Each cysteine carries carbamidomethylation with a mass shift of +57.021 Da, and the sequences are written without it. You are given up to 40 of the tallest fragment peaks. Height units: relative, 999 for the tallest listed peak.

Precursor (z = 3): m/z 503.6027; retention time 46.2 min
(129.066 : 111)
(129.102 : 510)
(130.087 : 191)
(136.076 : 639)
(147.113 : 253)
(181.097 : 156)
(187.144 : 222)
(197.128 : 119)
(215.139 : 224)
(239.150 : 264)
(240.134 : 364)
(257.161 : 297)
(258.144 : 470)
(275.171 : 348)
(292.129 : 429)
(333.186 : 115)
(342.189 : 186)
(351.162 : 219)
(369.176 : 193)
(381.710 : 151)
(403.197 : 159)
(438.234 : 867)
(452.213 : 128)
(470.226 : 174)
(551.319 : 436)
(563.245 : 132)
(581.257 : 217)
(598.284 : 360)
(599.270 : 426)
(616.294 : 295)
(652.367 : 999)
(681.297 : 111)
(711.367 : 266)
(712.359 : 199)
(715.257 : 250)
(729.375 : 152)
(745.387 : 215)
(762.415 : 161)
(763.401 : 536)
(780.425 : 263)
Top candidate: QKETELQTLYQK
Match confidence: firm, 99%
Also possible: none
Molecular formula: C66H109N17O23; Monoisotopic mass: 1507.7882 Da; Intensity explained: 81%
Peak identities:
(129.066 : 111) <?>
(129.102 : 510) <y1-H2O>
(130.087 : 191) <y1-NH3>
(136.076 : 639) <imm Y>
(147.113 : 253) <y1>
(181.097 : 156) <?>
(187.144 : 222) <internal TL-CO>
(197.128 : 119) <internal TL-H2O>
(215.139 : 224) <internal TL>
(239.150 : 264) <b2-H2O>
(240.134 : 364) <b2-NH3>
(257.161 : 297) <b2>
(258.144 : 470) <y2-NH3>
(275.171 : 348) <y2>
(292.129 : 429) <internal YQ>
(333.186 : 115) <?>
(342.189 : 186) <?>
(351.162 : 219) <?>
(369.176 : 193) <b3-NH3>
(381.710 : 151) <y6-H2O 2+>
(403.197 : 159) <?>
(438.234 : 867) <y3>
(452.213 : 128) <?>
(470.226 : 174) <b4-NH3>
(551.319 : 436) <y4>
(563.245 : 132) <?>
(581.257 : 217) <?>
(598.284 : 360) <b5-H2O>
(599.270 : 426) <b5-NH3>
(616.294 : 295) <b5>
(652.367 : 999) <y5>
(681.297 : 111) <?>
(711.367 : 266) <b6-H2O>
(712.359 : 199) <?>
(715.257 : 250) <?>
(729.375 : 152) <b6>
(745.387 : 215) <?>
(762.415 : 161) <y6-H2O>
(763.401 : 536) <y6-NH3>
(780.425 : 263) <y6>

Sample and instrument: Organism of origin: Segatella baroniae B14. Peptides were generated by digestion with trypsin. The spectra come from Q Exactive HF, and fragmentation was by HCD.